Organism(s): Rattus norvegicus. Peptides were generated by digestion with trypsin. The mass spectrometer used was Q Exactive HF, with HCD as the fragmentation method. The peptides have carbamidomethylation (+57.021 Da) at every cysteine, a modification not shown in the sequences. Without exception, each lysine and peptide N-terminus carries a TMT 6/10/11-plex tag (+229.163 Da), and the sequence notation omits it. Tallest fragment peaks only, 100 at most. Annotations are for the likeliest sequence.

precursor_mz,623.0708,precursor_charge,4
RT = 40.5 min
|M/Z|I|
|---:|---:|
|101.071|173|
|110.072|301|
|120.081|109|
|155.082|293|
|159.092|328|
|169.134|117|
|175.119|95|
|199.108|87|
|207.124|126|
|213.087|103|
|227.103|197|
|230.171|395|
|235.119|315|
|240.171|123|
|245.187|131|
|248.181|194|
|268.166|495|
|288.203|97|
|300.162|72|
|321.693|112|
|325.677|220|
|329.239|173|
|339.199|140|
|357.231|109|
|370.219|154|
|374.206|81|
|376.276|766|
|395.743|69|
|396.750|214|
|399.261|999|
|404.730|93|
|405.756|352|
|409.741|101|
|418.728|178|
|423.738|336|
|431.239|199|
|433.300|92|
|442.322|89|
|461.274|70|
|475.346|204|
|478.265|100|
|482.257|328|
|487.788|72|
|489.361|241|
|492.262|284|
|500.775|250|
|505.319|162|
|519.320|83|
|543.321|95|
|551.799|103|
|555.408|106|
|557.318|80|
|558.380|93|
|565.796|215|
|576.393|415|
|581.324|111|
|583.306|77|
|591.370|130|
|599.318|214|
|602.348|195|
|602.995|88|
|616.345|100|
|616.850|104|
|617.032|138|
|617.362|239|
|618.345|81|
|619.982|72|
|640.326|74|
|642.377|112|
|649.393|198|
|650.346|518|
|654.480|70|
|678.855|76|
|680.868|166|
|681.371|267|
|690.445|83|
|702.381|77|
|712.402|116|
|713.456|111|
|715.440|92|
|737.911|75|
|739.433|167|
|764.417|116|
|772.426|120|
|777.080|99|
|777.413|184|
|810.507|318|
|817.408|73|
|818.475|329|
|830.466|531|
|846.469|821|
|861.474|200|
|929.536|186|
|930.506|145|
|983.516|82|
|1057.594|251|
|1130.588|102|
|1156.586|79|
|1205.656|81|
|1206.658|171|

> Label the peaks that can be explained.
y1 376.276; whole tag 230.171; imm. H 110.072; b7(2+) 492.262; y2 489.361; b8(2+) 565.796; y5 861.474; y5(2+) 431.239; y3 649.393; b6(2+) 418.728; imm. Q 101.071; y2(2+) 245.187; y4 764.417; imm. F 120.081; b8 1130.588; b7 983.516; b3 583.306; b4 640.326

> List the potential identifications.
SEHGPVFFPESGQPDCLK (0.99)
Apparently also in the isolation window: MTHLPELDTLPSER, charge 3, m/z 623.33; its peaks: y1 175.119; b3 599.318; y6 702.381; b4 712.402; y7 817.408; y10 1156.586